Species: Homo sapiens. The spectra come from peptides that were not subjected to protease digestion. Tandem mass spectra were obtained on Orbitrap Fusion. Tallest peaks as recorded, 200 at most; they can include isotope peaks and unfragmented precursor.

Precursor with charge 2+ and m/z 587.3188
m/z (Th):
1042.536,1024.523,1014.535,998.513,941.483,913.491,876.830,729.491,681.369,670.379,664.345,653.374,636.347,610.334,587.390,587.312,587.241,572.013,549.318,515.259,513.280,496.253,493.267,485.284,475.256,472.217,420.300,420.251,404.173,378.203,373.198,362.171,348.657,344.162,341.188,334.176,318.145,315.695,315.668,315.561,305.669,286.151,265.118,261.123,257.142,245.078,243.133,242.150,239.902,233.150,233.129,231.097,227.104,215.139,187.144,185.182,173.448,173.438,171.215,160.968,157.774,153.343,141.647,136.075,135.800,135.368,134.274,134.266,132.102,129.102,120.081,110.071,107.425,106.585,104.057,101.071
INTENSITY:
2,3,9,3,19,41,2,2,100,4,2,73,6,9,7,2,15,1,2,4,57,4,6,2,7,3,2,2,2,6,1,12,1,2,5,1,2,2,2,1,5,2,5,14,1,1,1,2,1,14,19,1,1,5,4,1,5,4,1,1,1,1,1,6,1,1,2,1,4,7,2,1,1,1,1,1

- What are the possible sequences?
  REINPAPYTI 0.99

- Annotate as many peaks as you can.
  132.102 y1+, 136.075 Y immonium, 215.139 y2-H2O+, 233.129 PY-CO internal, 233.150 y2+, 243.133 EI internal, 261.123 PY internal, 265.118 YT internal, 286.151 b2+, 305.669 b5++, 341.188 b6++, 344.162 PYT-H2O internal, 362.171 PYT internal, 378.203 y3-H2O+, 475.256 y4-H2O+, 485.284 a4+, 493.267 y4+, 496.253 b4-NH3+, 513.280 b4+, 610.334 b5+, 653.374 a6+, 664.345 b6-NH3+, 681.369 b6+, 913.491 a8+, 941.483 b8+, 1014.535 a9+, 1024.523 b9-H2O+, 1042.536 b9+

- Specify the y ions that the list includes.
  y1, y2 and y4.